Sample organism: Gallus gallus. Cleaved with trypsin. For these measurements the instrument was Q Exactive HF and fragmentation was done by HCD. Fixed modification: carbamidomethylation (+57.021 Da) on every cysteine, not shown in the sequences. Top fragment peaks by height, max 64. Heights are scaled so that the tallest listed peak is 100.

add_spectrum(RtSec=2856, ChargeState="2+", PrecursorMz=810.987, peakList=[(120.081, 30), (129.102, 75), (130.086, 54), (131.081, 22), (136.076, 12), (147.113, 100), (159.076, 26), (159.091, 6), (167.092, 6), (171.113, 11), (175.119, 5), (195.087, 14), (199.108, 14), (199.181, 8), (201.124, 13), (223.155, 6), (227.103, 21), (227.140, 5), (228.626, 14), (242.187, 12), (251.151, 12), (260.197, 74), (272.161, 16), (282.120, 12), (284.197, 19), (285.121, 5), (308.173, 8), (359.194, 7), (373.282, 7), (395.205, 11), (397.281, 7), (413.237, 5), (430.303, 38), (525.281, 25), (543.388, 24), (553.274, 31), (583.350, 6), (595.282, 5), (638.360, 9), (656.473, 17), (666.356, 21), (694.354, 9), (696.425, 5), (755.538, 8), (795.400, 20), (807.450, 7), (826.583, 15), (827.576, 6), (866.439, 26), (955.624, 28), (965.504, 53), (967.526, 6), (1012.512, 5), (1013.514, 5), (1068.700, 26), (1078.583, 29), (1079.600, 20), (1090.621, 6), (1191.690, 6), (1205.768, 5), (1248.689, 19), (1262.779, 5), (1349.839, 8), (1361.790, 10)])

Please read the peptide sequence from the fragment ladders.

Given a precursor m/z of 810.987 and a charge of 2+, the neutral mass equals 1619.959 Da.

y-ion ladder, read starting at the C-terminus, from H2O plus a proton (19.018):
y1 147.113: +128.095 = K
y2 260.197: +113.084 = L/I
y3 373.282: +113.085 = L/I
y4 430.303: +57.021 = G
y5 543.388: +113.085 = L/I
y6 656.473: +113.085 = L/I
y7 755.538: +99.065 = V
y8 826.583: +71.045 = A
y9 955.624: +129.041 = E
y10 1068.700: +113.076 = L/I
y11 1205.768: +137.068 = H
y12 1262.779: +57.011 = G
From the last y ion up to MH+: 358.19 = residues left unassigned

The b ladder begins at 1.007 (a proton) and is read from the N-terminus:
b2 159.076: +158.069 = a gap consistent with A + S, or G + T
b3 272.161: +113.085 = L/I
b4 359.194: +87.033 = S
b6 553.274: +194.080 = a gap consistent with G + H
b7 666.356: +113.082 = L/I
b8 795.400: +129.044 = E
b9 866.439: +71.039 = A
b10 965.504: +99.065 = V
b11 1078.583: +113.079 = L/I
b13 1248.689: +170.106 = a gap consistent with A + V, or G + L/I
b14 1361.790: +113.101 = L/I
Interval from the last b ion to the full peptide (MH+ less H2O): 241.17 = a gap consistent with K + L/I

Putting the steps together: <gap 158.069>LSGHLEAVLLGLLK. This is not a full sequence. L is written for L/I.

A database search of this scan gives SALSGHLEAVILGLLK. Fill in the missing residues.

158.069 Da is SA, whose residues add up to 158.069.
Peptide mass: 1619.961 Da (calculated).

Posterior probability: 0.99
Assignments:
| m/z | ion |
|---|---|
| 147.113 | y1+ |
| 260.197 | y2+ |
| 373.282 | y3+ |
| 430.303 | y4+ |
| 543.388 | y5+ |
| 656.473 | y6+ |
| 755.538 | y7+ |
| 826.583 | y8+ |
| 955.624 | y9+ |
| 1068.700 | y10+ |
| 1205.768 | y11+ |
| 1262.779 | y12+ |
| 1349.839 | y13+ |
| 159.076 | b2+ |
| 272.161 | b3+ |
| 359.194 | b4+ |
| 553.274 | b6+ |
| 666.356 | b7+ |
| 795.400 | b8+ |
| 866.439 | b9+ |
| 965.504 | b10+ |
| 1078.583 | b11+ |
| 1191.690 | b12+ |
| 1248.689 | b13+ |
| 1361.790 | b14+ |
| 129.102 | y1-H2O+ |
| 130.086 | y1-NH3+ |
| 242.187 | y2-H2O+ |
| 131.081 | a2+ |
| 525.281 | a6+ |
| 638.360 | a7+ |
| 167.092 | internal GH-CO |
| 171.113 | internal AV |
| 195.087 | internal GH |
| 201.124 | internal LS |
| 223.155 | internal HL-CO |
| 251.151 | internal HL |
| 282.120 | internal SGH |
| 284.197 | internal AVI |
| 308.173 | internal GHL |
| 395.205 | internal LSGH |
| 397.281 | internal AVIL |